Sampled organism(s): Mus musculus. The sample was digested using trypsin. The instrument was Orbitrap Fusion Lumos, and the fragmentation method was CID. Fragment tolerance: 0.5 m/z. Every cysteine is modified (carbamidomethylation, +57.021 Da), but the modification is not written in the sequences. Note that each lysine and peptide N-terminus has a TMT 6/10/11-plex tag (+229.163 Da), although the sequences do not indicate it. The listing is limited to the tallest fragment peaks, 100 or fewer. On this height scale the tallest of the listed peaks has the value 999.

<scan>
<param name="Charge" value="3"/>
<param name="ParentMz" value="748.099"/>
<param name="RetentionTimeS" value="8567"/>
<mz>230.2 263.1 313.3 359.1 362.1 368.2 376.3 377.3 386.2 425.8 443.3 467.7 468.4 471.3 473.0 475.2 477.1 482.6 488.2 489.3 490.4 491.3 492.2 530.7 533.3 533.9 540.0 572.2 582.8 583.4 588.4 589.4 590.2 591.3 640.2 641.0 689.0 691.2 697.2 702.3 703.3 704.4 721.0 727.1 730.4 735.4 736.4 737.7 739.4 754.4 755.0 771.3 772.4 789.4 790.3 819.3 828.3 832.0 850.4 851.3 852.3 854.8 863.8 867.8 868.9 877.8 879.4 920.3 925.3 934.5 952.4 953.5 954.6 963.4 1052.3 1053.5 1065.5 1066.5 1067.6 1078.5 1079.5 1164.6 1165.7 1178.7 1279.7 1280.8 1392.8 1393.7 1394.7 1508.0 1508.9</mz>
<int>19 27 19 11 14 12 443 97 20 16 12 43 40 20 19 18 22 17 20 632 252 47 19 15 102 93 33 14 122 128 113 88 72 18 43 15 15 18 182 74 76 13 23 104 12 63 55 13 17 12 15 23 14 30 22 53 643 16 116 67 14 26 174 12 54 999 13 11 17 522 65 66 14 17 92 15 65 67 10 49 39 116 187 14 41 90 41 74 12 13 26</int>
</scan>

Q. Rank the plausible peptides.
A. PYVISYLVDLDM[+15.9949]VLK
Confidence in the match: 99%

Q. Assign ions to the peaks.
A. 877.8 [b13^2] | 828.3 [b12^2] | 489.3 [y2] | 934.5 [b14^2 or b6-H2O] | 376.3 [y1] | 697.2 [b10^2] | 582.8 [b8^2] | 1164.6 [b8] | 850.4 [y5] | 588.4 [y3] | 727.1 [y10^2] | 533.3 [b7^2] | 377.3 [y1 M+1] | 702.3 [b4] | 851.3 [y5 M+1] | 952.4 [b6] | 1065.5 [b7] | 735.4 [y4] | 1078.5 [y7] | 1279.7 [b9] | 1392.8 [b10] | 1079.5 [y7 M+1] | 540.0 [y7^2] | 789.4 [b5]

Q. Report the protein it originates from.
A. Aldehyde dehydrogenase, mitochondrial (Aldh2, P47738), residues 132 to 146.